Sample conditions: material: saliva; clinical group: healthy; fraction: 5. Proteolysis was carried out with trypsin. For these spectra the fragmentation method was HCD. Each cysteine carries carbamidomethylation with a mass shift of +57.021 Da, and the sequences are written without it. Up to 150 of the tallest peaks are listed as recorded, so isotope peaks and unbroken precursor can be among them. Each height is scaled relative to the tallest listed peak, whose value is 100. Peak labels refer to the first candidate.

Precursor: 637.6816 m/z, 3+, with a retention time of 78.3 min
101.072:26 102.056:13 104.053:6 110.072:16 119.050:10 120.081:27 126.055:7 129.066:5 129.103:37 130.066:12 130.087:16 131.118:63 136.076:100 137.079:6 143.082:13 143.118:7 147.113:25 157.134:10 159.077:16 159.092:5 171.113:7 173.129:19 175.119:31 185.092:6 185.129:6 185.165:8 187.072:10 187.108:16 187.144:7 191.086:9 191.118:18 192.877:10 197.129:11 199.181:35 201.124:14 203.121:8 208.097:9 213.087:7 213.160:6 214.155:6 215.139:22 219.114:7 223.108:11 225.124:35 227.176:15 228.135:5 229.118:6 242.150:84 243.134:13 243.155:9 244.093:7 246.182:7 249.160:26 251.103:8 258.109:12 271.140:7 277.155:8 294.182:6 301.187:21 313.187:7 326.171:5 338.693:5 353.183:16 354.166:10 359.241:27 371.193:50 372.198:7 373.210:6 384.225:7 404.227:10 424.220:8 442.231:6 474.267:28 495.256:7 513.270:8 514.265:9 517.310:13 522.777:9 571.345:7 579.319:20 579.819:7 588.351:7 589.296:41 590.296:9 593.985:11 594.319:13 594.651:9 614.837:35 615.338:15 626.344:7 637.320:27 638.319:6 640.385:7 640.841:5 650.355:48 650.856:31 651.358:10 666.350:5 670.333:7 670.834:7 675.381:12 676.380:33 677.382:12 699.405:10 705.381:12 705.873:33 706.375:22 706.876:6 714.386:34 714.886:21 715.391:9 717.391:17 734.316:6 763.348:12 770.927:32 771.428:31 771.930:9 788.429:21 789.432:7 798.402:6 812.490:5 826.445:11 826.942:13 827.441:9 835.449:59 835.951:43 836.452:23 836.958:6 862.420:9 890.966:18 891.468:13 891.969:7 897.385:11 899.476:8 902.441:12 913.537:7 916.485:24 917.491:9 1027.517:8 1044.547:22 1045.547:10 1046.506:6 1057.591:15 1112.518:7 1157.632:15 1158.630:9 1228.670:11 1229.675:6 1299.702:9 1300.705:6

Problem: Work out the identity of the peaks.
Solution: y1 = 175.119; y3 = 359.241; y4 = 474.267; y5 = 589.296; y6 = 717.391; y7 = 788.429; y8 = 916.485; y9 = 1044.547; y9 2+ = 522.777; y10 = 1157.632; y10 2+ = 579.319; y11 = 1228.670; y11 2+ = 614.837; y12 = 1299.702; y12 2+ = 650.355; y13 2+ = 714.386; y14 2+ = 770.927; y15 2+ = 835.449; y16 2+ = 899.476; b2 = 242.150; b3 = 371.193; y9-NH3 = 1027.517; y9-NH3 2+ = 514.265; y13-H2O 2+ = 705.381; y13-NH3 2+ = 705.873; y15-H2O 2+ = 826.445; y15-NH3 2+ = 826.942; y16-NH3 2+ = 890.966; b2-NH3 = 225.124; b3-H2O = 353.183; b3-NH3 = 354.166; b6-NH3 = 666.350; a2 = 214.155; internal AA = 143.082; internal AL-CO = 157.134; internal AL = 185.129; internal DL-CO = 201.124; internal EL-CO = 215.139; internal DL = 229.118; internal EL = 243.134; internal QE = 258.109; internal QAA = 271.140; internal LQA = 313.187; internal LQAA = 384.225; internal ELQA = 442.231; Imm-Q = 101.072; Imm-E = 102.056; b2 isotope = 243.155; b3 isotope = 372.198; y10 2+ isotope = 579.819; y5 isotope = 590.296; y11 2+ isotope = 615.338; y12 2+ isotope = 650.856; y12 2+ 2nd isotope = 651.358; y13-NH3 2+ isotope = 706.375; y13-NH3 2+ 2nd isotope = 706.876; y13 2+ isotope = 714.886; y13 2+ 2nd isotope = 715.391; y14 2+ isotope = 771.428; y14 2+ 2nd isotope = 771.930; y7 isotope = 789.432; y15-NH3 2+ isotope = 827.441; y15 2+ isotope = 835.951; y15 2+ 2nd isotope = 836.452; y15 2+ 3rd isotope = 836.958; y16-NH3 2+ isotope = 891.468; y16-NH3 2+ 2nd isotope = 891.969; y8 isotope = 917.491; y9 isotope = 1045.547; y10 isotope = 1158.630; y11 isotope = 1229.675; y12 isotope = 1300.705

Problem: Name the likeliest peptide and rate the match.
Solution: LQELQAALQQAKDDLAR [secure]

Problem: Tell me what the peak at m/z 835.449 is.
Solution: m/z 835.449 = y15 2+; the last 15 residues (ELQAALQQAKDDLAR), charge 2+.

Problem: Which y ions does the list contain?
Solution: y1, y3, y4, y5, y6, y7, y8, y9, y10, y11, y12, y13, y14, y15 and y16.